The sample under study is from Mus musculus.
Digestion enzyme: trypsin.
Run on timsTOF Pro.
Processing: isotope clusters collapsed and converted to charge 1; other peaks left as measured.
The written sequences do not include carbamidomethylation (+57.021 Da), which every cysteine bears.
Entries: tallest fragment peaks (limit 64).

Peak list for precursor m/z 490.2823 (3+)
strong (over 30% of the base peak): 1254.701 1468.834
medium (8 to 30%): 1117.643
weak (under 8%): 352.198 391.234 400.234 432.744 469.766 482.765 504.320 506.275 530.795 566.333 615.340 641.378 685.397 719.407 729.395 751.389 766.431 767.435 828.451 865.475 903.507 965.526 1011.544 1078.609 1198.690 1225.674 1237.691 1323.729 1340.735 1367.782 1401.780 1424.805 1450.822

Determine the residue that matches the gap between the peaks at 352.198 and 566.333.
The spacing of 214.135 matches lysine (K) with hydroxyisobutyrylation, whose residue mass is 214.132.

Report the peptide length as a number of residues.
Number of residues: 11.

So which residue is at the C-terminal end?
K = lysine.

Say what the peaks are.
391.234 y(3) +FPK | 504.320 y(4) +L | 641.378 y(5) +H | 903.507 y(7) +YV | 1117.643 y(8) +K(+86.04) | 1254.701 y(9) +H | 1367.782 y(10) +I | 352.198 b(3) +TIH | 566.333 b(4) +K(+86.04) | 729.395 b(5) +Y | 965.526 b(7) +VH | 1078.609 b(8) +L | 1225.674 b(9) +F | 530.795 b(8)-18^2 | 1468.834 p

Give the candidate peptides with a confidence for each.
  TIHK(+86.04)YVHLFPK (confidence 90%)

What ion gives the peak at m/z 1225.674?
Ion b(9) is the peak at m/z 1225.674: the first 9 residues (TIHKYVHLF), charge 1+.

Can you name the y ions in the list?
y3, y4, y5, y7, y8, y9 and y10.